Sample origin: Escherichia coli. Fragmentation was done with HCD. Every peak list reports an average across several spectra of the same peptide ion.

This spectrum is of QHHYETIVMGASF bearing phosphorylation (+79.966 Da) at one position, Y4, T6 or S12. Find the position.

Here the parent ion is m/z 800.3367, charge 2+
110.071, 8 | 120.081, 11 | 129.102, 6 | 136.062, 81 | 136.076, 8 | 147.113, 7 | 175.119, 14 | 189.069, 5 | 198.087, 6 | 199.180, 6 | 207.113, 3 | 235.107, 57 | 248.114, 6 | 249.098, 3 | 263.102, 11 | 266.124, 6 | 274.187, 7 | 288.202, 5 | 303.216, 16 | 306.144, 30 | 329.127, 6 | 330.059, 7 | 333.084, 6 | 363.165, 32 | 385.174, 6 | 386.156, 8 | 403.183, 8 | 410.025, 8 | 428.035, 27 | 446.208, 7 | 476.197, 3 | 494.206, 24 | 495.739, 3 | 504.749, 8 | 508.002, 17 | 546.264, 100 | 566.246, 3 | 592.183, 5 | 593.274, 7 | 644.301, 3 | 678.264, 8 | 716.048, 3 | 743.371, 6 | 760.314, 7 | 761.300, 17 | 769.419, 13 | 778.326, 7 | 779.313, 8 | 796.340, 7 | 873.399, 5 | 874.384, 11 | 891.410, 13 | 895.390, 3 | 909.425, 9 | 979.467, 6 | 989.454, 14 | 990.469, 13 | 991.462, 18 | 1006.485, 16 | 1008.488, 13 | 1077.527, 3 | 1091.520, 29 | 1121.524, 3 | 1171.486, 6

When tested against b8++ at 504.749, b7 at 909.425 and b8 at 1008.488, the placement at S12 holds and the placement at T6 does not. S12, not Y4, is consistent with b8++ at 504.749, b7 at 909.425 and b8 at 1008.488. The peptide is QHHYETIVMGAS[Phospho]F; the site is S12.

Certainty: 99%
Annotation: 235.11 = y2-H3PO4 | 363.17 = y4-H3PO4 | 306.14 = y3-H3PO4 | 494.21 = y5-H3PO4 | 991.46 = b8-NH3 | 990.47 = b8-H2O | 1008.49 = b8 | 891.41 = b7-H2O | 120.08 = immonium F | 909.43 = b7 | 386.16 = b3-NH3 | 678.26 = b5-NH3 | 504.75 = b8++ | 403.18 = b3 | 779.31 = b6-NH3 | 136.08 = immonium Y | 110.07 = immonium H | 796.34 = b6 | 446.21 = b7-H2O++ | 593.27 = y6-H3PO4 | 778.33 = b6-H2O | 333.08 = y2 | 248.11 = b2-H2O | 385.17 = b3-H2O | 266.12 = b2 | 592.18 = y5 | 189.07 = int(MG) | 495.74 = b8-H2O++ | 566.25 = b4 | 249.10 = b2-NH3 | 1121.52 = b9-H2O